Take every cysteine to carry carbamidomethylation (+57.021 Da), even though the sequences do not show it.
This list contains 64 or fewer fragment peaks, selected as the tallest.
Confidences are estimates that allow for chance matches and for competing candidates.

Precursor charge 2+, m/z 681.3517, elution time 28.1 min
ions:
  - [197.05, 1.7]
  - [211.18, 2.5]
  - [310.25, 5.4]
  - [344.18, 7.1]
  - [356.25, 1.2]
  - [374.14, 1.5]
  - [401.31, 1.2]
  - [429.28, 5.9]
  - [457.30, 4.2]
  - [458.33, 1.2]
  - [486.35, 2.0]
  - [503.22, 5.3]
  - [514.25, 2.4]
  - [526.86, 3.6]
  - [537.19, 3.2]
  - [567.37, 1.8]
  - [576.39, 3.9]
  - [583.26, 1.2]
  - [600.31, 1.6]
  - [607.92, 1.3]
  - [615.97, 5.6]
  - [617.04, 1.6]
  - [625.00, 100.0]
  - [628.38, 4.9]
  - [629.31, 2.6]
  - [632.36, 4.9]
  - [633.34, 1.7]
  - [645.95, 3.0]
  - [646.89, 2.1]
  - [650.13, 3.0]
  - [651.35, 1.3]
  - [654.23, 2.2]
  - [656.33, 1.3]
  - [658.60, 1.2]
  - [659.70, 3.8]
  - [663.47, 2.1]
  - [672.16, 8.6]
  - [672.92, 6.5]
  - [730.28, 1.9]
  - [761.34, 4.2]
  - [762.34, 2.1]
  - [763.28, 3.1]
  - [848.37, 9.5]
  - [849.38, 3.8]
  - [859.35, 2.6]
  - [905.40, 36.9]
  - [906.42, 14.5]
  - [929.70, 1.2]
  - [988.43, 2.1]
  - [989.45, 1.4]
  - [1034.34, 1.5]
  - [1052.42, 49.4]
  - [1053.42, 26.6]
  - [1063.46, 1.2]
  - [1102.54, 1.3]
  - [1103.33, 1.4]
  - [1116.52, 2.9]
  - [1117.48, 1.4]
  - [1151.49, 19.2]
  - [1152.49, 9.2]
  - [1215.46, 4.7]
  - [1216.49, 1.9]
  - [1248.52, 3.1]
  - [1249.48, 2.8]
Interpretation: IPVFGSEEEQVK (confidence 99%)
Mods: none; Precursor mass error: +1.0 ppm; Intensity explained: 82%; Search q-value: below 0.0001; Order not fixed by the main ion series: none
Identified fragments:
503.22: y4
632.36: y5
761.34: y6
848.37: y7
905.40: y8
1052.42: y9
526.86: y9++
1151.49: y10
576.39: y10++
1248.52: y11
625.00: y11++
211.18: b2
310.25: b3
457.30: b4
514.25: b5
859.35: b8
988.43: b9
1116.52: b10
1215.46: b11
429.28: a4
672.16: prec-H2O++
458.33: b4 isotope
633.34: y5 isotope
762.34: y6 isotope
849.38: y7 isotope
906.42: y8 isotope
989.45: b9 isotope
1053.42: y9 isotope
1117.48: b10 isotope
1152.49: y10 isotope
1216.49: b11 isotope
1249.48: y11 isotope

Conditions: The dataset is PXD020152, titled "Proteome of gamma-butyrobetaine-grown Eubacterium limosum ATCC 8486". Organism(s): Eubacterium limosum. Sample conditions: strain: ATCC 8486; genome: CP019962.1; material: cells; treatment: gamma-butyrobetaine as growth substrate; dose: 50 mM; medium: defined anaerobic low salt medium. For digestion, trypsin was used. Acquisition was done on Orbitrap Fusion. Fragment m/z values are accurate only to about 0.5.